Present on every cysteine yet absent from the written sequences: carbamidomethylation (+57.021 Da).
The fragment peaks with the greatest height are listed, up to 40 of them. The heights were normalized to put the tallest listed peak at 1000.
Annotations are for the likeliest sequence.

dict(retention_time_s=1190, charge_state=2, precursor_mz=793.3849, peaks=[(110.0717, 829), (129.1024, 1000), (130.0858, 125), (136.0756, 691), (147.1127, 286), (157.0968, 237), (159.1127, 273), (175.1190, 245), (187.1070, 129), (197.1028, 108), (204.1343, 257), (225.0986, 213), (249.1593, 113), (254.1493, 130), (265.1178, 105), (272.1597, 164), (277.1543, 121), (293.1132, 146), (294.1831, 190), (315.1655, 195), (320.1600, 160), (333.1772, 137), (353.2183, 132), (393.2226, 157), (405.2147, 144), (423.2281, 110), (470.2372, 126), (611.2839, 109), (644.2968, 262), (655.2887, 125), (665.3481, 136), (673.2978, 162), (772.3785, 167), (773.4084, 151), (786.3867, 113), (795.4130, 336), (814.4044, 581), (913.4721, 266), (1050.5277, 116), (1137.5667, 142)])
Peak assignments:
| m/z | ion |
|---|---|
| 147.1127 | y1 +K |
| 204.1343 | y2 +G |
| 333.1772 | y3 +E |
| 470.2372 | y4 +H |
| 644.2968 | y6 +SS |
| 814.4044 | y8 +GI |
| 913.4721 | y9 +V |
| 1050.5277 | y10 +H |
| 1137.5667 | y11 +S |
| 157.0968 | b1 +[+43.0058]-I |
| 320.1600 | b2 +Y |
| 673.2978 | b5 +ESH |
| 130.0858 | y1-17 |
| 187.1070 | y2-17 |
| 315.1655 | y3-18 |
| 655.2887 | b5-18 |
| 129.1024 | a1 |
| 197.1028 | internal SH-28 |
| 225.0986 | internal SH |
| 265.1178 | internal YE-28 |
| 293.1132 | internal YE |
| 110.0717 | imm. H |
| 136.0756 | imm. Y |
Top hit: [+43.0058]-IYESHVGISSHEGK (high, 99%)
Modifications: carbamylation on the N-terminus
Elemental formula: C68H104N20O24
Monoisotopic mass: 1584.7532 Da
Taxon: Homo sapiens
Neutral mass: 1584.755 Da

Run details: organism=Homo sapiens. Experimental condition: material: lung tissue; clinical group: lung squamous cell carcinoma tumor; method: label-free LC-MS/MS, Q Exactive, basic reversed-phase fractionation; fraction: bRPLC fraction 09. Digested with trypsin. Peptide fragmentation: HCD.